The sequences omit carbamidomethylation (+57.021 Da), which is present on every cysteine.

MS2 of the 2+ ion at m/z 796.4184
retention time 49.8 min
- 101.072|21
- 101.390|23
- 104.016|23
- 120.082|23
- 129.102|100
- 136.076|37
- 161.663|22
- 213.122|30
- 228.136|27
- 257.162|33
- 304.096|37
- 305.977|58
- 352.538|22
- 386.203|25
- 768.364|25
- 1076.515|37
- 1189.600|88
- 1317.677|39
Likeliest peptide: GMDFIGRDALLQQK - fairly confident
Theoretical neutral mass: 1590.8188 Da
Error: +2.2 ppm
Matched intensity: 60%
Bond coverage: 4 of 13
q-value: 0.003
Source protein: Pyruvate dehydrogenase phosphatase regulatory subunit, mitochondrial (PDPR, Q8NCN5)
Observed mass: 1590.822 Da
Order not shown by the fragments: G1-D3, F4-L10, Q13-K14
Ion assignments: imm Q (101.072); imm F (120.082); y1-H2O (129.102); y2-H2O (257.162); b3 (304.096); y3-NH3 (386.203); b10 (1076.515); b11 (1189.600); b12 (1317.677)

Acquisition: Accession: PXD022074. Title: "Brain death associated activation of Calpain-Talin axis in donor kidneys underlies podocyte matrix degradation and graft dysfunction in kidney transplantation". Sample source (organism): Homo sapiens. Peptides were generated by digestion with trypsin. Which instrument? Q Exactive HF.